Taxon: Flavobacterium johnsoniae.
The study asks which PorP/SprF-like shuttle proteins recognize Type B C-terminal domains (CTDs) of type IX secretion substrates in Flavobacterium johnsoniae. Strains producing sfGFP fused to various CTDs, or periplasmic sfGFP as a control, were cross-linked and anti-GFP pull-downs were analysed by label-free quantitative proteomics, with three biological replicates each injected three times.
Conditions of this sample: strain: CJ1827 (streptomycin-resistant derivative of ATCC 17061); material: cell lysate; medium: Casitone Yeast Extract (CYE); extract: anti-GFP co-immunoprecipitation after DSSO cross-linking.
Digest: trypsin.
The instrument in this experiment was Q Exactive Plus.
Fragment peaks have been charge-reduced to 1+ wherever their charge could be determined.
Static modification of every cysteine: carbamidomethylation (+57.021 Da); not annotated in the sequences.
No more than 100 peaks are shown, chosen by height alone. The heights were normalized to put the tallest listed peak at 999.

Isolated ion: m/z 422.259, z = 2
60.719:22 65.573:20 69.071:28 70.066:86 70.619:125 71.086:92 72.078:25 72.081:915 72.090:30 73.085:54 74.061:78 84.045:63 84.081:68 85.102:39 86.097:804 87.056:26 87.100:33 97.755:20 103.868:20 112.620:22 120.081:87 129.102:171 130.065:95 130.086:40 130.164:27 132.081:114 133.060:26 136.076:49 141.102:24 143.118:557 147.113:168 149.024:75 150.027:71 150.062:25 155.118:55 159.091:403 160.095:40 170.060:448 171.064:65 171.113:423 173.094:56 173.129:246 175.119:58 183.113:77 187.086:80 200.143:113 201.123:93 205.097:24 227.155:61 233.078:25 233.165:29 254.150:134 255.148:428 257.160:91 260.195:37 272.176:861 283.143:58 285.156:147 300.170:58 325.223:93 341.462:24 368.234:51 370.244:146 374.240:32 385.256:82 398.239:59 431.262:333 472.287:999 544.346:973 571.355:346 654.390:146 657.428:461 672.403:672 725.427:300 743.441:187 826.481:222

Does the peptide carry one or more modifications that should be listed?
No modification to report.

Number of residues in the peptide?
A total of 8 residues.

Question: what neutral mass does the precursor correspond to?
It is 842.503 Da, since (m/z − 1.00728) × 2 gives that value.

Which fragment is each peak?
147.113 is y1 +K | 260.195 is y2 +I | 374.240 is y4 +GG | 431.262 is y5 +G | 544.346 is y6 +L | 657.428 is y7 +I | 300.170 is b2 +WI | 129.102 is y1-H2O | 130.086 is y1-NH3 | 272.176 is a2 | 385.256 is a3 | 285.156 is int. LGGG | 84.081 is immonium K-NH3 | 86.097 is immonium L/I | 159.091 is immonium W | 87.100 is immonium L/I isotope | 160.095 is immonium W isotope

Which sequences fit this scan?
- WILGGGIK, probability 0.99

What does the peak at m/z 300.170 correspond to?
The annotation at m/z 300.170 is b2, which stands for the first 2 residues (WI), charge 1+.